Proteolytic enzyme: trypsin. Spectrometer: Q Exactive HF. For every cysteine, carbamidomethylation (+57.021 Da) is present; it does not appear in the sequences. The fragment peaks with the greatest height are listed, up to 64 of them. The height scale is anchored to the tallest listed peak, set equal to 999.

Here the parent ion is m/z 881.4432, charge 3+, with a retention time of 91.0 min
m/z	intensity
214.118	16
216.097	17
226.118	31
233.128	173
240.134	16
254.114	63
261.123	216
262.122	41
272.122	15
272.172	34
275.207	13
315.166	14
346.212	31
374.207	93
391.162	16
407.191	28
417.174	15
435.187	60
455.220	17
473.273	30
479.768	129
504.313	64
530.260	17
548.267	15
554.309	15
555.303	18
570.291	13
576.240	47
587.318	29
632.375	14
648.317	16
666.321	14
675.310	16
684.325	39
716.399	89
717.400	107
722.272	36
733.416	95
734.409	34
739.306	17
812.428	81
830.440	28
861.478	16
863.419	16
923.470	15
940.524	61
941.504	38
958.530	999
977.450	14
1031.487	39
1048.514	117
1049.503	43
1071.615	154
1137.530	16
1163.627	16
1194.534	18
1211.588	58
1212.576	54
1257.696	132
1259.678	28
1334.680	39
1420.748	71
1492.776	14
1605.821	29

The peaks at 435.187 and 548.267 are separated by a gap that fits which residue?
It works out to 113.080, which fits leucine or isoleucine (L/I) (residue mass 113.084).

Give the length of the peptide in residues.
A total of 22 residues.

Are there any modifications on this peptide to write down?
No.

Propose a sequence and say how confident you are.
SSPYIVNFENAYWIPQTQTQKK (99%)

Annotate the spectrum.
internal-VN at 214.12; internal-PQ at 226.12; internal-PY-CO at 233.13; b(3)-H2O at 254.11; internal-PY at 261.12; b(3) at 272.12; y(2) at 275.21; internal-PYI at 374.21; internal-NFE at 391.16; a(4) at 407.19; b(4)-H2O at 417.17; b(4) at 435.19; internal-PQTQ at 455.22; internal-PYIV at 473.27; y(8)++ at 479.77; y(4) at 504.31; b(5)-H2O at 530.26; b(5) at 548.27; internal-PYIVN at 587.32; y(5) at 632.38; internal-PQTQTQ at 684.33; y(6)-NH3 at 716.40; y(6) at 733.42; y(7) at 861.48; y(8)-H2O at 940.52; y(8)-NH3 at 941.50; y(8) at 958.53; y(9) at 1071.62; y(10) at 1257.70; y(11) at 1420.75; y(13) at 1605.82

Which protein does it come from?
DUF4352 domain-containing protein (IGS65_002085, A0AAX1K3J3), residues 188 to 209.

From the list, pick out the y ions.
y2, y4, y5, y6, y7, y8, y9, y10, y11 and y13.

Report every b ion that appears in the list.
b3, b4 and b5.

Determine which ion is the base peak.
m/z 958.530: y(8), the last 8 residues (PQTQTQKK), charge 1+.